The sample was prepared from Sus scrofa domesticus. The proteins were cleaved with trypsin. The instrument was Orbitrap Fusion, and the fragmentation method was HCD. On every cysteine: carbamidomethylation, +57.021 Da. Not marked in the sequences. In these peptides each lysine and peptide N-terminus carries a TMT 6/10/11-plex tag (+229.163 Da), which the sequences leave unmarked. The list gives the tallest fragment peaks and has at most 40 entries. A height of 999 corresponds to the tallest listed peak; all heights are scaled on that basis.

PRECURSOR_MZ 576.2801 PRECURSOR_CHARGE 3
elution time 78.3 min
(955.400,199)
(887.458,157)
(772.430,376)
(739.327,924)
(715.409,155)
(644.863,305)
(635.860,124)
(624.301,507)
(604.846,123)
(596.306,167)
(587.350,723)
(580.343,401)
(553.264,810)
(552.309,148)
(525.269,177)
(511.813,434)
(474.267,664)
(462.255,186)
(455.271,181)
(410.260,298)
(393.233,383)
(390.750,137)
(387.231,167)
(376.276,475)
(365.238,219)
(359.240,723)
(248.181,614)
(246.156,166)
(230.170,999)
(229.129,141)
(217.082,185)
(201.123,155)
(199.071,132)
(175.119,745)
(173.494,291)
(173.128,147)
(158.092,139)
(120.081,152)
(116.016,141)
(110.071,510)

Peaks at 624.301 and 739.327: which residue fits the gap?
The gap comes to 115.026. The residue that fits is aspartate (D), residue mass 115.027.

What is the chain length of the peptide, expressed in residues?
Residue count: 13.

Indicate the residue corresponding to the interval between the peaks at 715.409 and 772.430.
Measured gap 57.021 versus residue mass 57.021: a match to glycine (G).

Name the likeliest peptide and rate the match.
YCADTDGQLDLAR
Confidence: confident

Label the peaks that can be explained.
175.119 -> y(1), 246.156 -> y(2), 359.240 -> y(3), 474.267 -> y(4), 587.350 -> y(5), 715.409 -> y(6), 772.430 -> y(7), 887.458 -> y(8), 393.233 -> b(1), 553.264 -> b(2), 624.301 -> b(3), 739.327 -> b(4), 955.400 -> b(6), 158.092 -> y(1)-NH3, 229.129 -> y(2)-NH3, 365.238 -> a(1), 525.269 -> a(2), 596.306 -> a(3), 199.071 -> int DT-H2O, 217.082 -> int DT, 230.170 -> intact tag